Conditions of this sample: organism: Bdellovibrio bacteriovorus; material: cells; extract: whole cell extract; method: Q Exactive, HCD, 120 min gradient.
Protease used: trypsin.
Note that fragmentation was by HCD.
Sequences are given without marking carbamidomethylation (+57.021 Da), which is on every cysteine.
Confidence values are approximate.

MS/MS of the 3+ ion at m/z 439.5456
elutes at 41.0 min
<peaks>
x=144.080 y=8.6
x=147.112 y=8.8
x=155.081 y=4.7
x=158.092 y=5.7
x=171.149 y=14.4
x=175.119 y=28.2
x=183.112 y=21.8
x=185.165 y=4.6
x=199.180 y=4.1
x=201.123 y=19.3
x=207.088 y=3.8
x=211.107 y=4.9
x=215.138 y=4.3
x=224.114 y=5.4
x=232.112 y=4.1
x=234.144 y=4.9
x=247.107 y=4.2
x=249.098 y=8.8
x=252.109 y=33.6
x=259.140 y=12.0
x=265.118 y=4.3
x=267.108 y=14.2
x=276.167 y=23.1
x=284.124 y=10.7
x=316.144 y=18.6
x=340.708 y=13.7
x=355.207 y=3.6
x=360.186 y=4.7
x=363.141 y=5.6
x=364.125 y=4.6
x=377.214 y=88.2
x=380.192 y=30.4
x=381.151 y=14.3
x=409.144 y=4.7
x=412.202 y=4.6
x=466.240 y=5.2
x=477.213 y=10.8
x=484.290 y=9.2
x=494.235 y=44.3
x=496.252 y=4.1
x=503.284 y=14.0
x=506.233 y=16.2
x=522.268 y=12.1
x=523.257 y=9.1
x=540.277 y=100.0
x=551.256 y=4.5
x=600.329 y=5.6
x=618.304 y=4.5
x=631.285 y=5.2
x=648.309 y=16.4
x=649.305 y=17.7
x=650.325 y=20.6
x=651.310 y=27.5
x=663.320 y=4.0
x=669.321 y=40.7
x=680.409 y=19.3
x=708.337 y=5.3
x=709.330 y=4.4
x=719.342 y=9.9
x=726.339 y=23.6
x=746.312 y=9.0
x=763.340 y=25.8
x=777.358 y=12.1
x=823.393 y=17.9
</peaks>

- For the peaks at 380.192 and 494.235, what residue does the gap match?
  For a gap of 114.043, the match is asparagine (N), with residue mass 114.043.

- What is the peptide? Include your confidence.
  * LEHNPGEYTTR	99%

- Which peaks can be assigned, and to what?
  - y1, 175.12
- y2, 276.17
- y3, 377.21
- y4, 540.28
- y5, 669.32
- y6, 726.34
- y7, 823.39
- y7^2+, 412.20
- b3, 380.19
- b4, 494.24
- b6, 648.31
- b7, 777.36
- y1-NH3, 158.09
- y2-NH3, 259.14
- y3-NH3, 360.19
- y4-H2O, 522.27
- y4-NH3, 523.26
- y5-H2O, 651.31
- y6-H2O, 708.34
- b4-NH3, 477.21
- b6-NH3, 631.29
- b6-NH3^2+, 316.14
- a2, 215.14
- a4, 466.24
- PG internal, 155.08
- HN-CO internal, 224.11
- YT-H2O internal, 247.11
- EH-H2O internal, 249.10
- HN internal, 252.11
- YT internal, 265.12
- EH internal, 267.11
- PGE internal, 284.12
- EHN-H2O internal, 363.14
- EHN internal, 381.15

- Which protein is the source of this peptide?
  Transcription termination factor Rho (rho, Q6MRL2, Bdellovibrio bacteriovorus), residues 311 to 321.

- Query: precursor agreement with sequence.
  Error -0.5 ppm vs. calculated m/z 439.5458.

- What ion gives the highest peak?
  That's y4 at m/z 540.277, in other words the last 4 residues (YTTR), charge 1+.